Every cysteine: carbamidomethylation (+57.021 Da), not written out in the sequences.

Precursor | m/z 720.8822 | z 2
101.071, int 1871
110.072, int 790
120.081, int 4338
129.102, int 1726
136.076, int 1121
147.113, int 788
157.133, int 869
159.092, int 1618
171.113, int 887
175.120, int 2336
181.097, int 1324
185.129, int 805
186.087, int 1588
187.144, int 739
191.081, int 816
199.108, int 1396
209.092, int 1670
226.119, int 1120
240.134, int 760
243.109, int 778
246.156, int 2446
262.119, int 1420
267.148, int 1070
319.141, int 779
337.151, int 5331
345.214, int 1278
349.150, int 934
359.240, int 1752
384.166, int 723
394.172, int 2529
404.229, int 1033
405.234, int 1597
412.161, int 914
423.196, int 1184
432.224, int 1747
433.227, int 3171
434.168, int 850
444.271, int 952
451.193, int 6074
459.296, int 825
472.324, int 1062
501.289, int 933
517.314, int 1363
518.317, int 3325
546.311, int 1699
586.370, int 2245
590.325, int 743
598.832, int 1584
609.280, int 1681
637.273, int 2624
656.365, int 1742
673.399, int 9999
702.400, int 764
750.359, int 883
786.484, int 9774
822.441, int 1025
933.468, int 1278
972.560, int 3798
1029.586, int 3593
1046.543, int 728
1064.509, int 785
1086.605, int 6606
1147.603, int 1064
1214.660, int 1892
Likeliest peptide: EPQGGWLSNLLAR, 99%
Elemental formula: C64H101N19O19
Calculated mass: 1439.7521 Da
Mass error: -1.6 ppm
Bond coverage: 12 of 12
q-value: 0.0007
Annotation:
673.399 → y6
786.484 → y7
1086.605 → y10
451.193 → b5-H2O
337.151 → b3-H2O
972.560 → y8
1029.586 → y9
637.273 → b6-H2O
394.172 → b4-H2O
246.156 → y2
175.120 → y1
586.370 → y5
1214.660 → y11
101.071 → imm(Q)
359.240 → y3
656.365 → y12(2+)
209.092 → b2-H2O
159.092 → imm(W)
186.087 → int QG
598.832 → y11-H2O(2+)
199.108 → a2
226.119 → int PQ
472.324 → y4
750.359 → b7-H2O
157.133 → int LA-CO
185.129 → int LA
1064.509 → b10-H2O
243.109 → int QGG

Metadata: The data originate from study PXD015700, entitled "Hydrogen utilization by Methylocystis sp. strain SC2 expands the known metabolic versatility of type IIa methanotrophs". The sample under study is from Methylocystis hydrogenophila. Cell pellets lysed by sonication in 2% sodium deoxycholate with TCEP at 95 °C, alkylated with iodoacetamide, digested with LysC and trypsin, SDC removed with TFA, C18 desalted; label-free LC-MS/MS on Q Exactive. Sample details: strain: SC2; material: cells. Peptides were generated by digestion with trypsin. Which instrument? Q Exactive.